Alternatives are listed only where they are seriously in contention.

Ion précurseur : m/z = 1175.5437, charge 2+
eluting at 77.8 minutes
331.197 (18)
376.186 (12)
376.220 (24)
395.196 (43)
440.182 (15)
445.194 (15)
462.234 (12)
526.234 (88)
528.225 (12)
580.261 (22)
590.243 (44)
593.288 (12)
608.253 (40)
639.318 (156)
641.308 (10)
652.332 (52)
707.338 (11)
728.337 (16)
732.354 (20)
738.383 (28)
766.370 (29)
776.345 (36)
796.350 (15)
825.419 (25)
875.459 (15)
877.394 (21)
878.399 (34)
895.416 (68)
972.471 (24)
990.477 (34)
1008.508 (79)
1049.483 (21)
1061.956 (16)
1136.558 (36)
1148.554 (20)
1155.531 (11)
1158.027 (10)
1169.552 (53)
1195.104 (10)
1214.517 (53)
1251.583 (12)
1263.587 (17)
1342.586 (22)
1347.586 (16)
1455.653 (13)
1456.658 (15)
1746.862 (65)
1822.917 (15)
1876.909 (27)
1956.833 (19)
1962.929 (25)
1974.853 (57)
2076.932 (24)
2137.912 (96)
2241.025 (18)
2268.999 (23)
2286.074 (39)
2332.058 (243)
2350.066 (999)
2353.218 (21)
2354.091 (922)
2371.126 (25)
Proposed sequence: VLYFENELQDC[Carbamidomethyl]NSVLMM[Oxidation]TK
ID confidence: fairly high
Chemical formula: C101H160N24O34S3 | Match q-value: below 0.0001 | Measured neutral mass: 2349.073 Da | Order not fixed by the main ion series: V1-L2, F4-E5, C11-N12, M17-K19
Labelled peaks: y_3-CH4SO at 331.197; b_3 at 376.220; y_3 at 395.196; int(YFE) at 440.182; y_4-CH4SO at 462.234; y_4 at 526.234; y_5 at 639.318; b_5 at 652.332; y_12^2 at 728.337; y_6 at 738.383; b_6 at 766.370; y_7 at 825.419; y_8-CH4SO at 875.459; b_7-NH3 at 878.399; b_7 at 895.416; b_8 at 1008.508; b_9 at 1136.558; y_10 at 1214.517; b_10 at 1251.583; y_11 at 1342.586; y_12 at 1455.653; y_12 isotope at 1456.658; y_16-H2O at 1956.833; y_16 at 1974.853; y_17 at 2137.912; precursor at 2350.066

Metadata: Enzyme: trypsin. The measurements were made on timsTOF Pro.